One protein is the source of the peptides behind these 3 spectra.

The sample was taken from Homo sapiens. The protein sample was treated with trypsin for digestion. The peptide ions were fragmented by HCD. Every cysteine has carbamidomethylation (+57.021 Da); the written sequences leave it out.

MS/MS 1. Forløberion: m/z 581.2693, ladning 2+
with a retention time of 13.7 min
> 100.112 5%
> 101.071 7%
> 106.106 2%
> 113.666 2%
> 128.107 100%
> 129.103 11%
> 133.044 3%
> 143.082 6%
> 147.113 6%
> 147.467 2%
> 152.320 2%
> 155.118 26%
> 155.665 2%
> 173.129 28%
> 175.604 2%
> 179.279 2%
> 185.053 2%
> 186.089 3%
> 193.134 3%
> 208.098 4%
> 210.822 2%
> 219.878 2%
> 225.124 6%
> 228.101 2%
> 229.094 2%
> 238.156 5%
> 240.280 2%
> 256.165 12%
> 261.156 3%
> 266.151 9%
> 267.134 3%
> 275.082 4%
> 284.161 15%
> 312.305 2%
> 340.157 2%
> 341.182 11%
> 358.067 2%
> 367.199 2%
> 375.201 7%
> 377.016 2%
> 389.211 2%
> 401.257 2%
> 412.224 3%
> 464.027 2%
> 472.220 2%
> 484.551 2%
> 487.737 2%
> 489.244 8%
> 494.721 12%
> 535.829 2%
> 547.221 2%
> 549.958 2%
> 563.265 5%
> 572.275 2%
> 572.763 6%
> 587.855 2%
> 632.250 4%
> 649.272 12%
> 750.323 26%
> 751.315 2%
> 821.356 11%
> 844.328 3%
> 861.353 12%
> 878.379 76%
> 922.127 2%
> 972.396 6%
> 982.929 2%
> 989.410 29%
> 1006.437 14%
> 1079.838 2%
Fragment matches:
128.11 → a_1
878.38 → y_8
989.41 → y_9-NH3
750.32 → y_6
284.16 → b_2
1006.44 → y_9
256.17 → a_2
494.72 → y_9-H2O++
649.27 → y_5
861.35 → y_8-NH3
821.36 → y_7
129.10 → y_1-H2O
341.18 → b_3
266.15 → b_2-H2O
489.24 → y_4
101.07 → immonium Q
375.20 → y_3
147.11 → y_1
572.76 → precursor-NH3++
632.25 → y_5-NH3
275.08 → internal CN
133.04 → immonium C(cam)
261.16 → y_2
412.22 → b_4
267.13 → b_2-NH3
186.09 → internal QG
229.09 → internal NN
472.22 → y_4-NH3
Likeliest peptide: [Acetyl]-LQGATCNNNK
P(correct): 99%
Other possibilities: n/a

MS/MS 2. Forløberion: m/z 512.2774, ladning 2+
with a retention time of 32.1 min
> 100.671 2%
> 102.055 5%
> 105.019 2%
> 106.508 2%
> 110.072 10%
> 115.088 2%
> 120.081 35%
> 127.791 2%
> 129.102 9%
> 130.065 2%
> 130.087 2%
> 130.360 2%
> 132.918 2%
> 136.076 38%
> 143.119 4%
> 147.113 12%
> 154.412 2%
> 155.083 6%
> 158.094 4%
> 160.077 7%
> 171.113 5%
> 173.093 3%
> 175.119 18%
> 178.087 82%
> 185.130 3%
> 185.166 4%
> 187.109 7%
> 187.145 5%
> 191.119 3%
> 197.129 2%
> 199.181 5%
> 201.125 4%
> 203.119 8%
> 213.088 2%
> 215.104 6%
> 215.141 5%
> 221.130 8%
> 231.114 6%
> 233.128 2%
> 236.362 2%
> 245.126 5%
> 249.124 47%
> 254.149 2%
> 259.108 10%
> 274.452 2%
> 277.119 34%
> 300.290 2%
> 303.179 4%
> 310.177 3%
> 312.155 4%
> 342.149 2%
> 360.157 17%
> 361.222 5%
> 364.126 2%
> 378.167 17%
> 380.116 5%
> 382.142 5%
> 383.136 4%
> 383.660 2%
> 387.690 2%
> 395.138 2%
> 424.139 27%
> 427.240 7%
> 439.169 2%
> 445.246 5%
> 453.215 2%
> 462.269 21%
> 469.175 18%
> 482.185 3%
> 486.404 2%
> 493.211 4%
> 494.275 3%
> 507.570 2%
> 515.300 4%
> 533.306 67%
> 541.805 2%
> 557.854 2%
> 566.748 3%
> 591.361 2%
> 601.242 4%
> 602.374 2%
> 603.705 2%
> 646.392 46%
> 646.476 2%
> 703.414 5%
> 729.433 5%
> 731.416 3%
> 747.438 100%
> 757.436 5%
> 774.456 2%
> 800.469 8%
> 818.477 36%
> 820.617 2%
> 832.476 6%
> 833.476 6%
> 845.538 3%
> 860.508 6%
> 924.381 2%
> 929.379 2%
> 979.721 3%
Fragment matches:
747.44 → y_7
178.09 → a_1
533.31 → y_5
249.12 → a_2
646.39 → y_6
136.08 → immonium Y
818.48 → y_8
277.12 → b_2
462.27 → y_4
175.12 → y_1
378.17 → b_3
360.16 → b_3-H2O
259.11 → b_2-H2O
800.47 → y_8-H2O
187.11 → internal VS
155.08 → internal AT-H2O
187.15 → internal TL-CO
729.43 → y_7-H2O
245.13 → y_2-NH3
361.22 → y_3
445.25 → y_4-NH3
215.14 → internal TL
201.13 → internal TV
515.30 → y_5-H2O
158.09 → y_1-NH3
173.09 → internal AT
185.13 → internal LA
197.13 → internal TL-H2O
Likeliest peptide: [Acetyl]-YATLATVSR
P(correct): 99%
Other possibilities: n/a

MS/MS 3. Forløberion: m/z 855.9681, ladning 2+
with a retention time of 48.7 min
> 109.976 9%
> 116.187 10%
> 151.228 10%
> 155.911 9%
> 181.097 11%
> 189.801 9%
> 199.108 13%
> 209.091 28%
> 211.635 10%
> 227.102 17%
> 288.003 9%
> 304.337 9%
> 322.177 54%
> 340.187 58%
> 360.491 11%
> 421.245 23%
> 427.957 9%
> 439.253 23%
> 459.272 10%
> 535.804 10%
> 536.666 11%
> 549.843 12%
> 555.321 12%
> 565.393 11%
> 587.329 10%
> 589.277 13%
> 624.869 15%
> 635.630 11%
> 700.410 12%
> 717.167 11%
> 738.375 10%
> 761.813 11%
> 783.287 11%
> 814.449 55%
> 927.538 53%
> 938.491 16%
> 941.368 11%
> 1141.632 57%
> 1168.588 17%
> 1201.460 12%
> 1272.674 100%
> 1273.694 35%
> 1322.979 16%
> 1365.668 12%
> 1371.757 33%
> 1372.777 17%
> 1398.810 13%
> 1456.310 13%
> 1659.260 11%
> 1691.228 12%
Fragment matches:
1272.67 → y_11
340.19 → b_3
1141.63 → y_10
814.45 → y_7
322.18 → b_3-H2O
927.54 → y_8
1371.76 → y_12
209.09 → b_2-H2O
421.25 → b_4-H2O
439.25 → b_4
227.10 → b_2
199.11 → a_2
700.41 → y_6
587.33 → y_5
459.27 → y_4
Likeliest peptide: [Acetyl]-SPLVMDVLNIQGVQR
P(correct): 99%
Other possibilities: n/a

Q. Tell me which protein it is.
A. Cytoplasmic dynein 1 heavy chain 1 (DYNC1H1, Q14204).